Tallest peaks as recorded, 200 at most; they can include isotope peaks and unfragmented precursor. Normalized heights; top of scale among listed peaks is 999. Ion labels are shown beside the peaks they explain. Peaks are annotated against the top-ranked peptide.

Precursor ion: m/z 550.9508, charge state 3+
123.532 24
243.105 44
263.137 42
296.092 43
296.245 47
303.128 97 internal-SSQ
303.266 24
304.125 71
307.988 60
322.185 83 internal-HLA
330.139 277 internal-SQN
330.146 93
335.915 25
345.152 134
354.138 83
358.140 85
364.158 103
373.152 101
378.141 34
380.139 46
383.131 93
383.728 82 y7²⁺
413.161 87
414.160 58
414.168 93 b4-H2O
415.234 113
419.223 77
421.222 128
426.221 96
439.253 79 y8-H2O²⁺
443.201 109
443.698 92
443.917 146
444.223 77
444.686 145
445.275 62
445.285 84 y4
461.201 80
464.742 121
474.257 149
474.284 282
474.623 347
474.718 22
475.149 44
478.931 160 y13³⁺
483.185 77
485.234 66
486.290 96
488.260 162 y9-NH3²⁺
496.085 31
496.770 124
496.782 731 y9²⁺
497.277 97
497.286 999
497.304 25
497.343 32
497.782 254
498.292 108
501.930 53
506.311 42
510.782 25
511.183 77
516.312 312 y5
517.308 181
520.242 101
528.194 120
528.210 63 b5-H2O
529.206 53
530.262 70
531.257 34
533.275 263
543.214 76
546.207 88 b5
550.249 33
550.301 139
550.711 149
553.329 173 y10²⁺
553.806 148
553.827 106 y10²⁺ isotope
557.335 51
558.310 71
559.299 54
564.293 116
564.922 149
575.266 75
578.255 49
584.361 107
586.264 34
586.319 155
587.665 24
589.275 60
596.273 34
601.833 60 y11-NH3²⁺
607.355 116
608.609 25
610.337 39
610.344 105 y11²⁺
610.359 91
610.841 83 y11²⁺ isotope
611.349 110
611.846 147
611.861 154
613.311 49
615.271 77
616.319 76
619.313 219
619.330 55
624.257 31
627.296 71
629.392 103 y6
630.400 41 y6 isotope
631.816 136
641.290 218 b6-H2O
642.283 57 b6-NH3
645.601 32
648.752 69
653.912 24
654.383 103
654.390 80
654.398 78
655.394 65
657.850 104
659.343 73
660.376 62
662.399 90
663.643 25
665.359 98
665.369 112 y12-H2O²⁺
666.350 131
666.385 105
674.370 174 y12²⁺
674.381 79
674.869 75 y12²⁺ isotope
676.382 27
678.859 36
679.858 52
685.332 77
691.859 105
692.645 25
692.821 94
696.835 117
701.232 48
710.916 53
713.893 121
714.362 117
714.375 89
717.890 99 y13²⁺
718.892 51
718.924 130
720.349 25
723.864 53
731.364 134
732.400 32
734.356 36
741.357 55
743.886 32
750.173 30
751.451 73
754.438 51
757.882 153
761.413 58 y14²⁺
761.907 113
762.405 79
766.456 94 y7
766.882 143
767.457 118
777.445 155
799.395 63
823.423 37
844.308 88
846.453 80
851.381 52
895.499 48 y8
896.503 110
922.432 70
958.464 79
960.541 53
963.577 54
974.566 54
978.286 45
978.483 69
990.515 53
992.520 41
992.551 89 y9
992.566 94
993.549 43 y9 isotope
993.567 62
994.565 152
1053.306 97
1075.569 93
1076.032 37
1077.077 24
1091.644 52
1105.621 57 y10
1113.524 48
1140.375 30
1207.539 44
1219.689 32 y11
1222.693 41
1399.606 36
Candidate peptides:
1. ESSQNIPEHLAAINK (secure, 99%)
Modified residues: none; Monoisotopic mass: 1649.8373 Da; Precursor error: -4.1 ppm; Intensity explained: 22%; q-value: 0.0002; Precursor neutral mass: 1649.831 Da; Stretches of unproven order: A12-K15

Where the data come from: Sample origin: Candidatus Lokiarchaeum ossiferum. Recorded for this sample: material: formaldehyde-crosslinked cell lysate; treatment: anti-Lokiactin antibody pull-down; extract: immunoprecipitation, on-bead digest. The enzyme used for digestion was trypsin. For these measurements the instrument was timsTOF HT.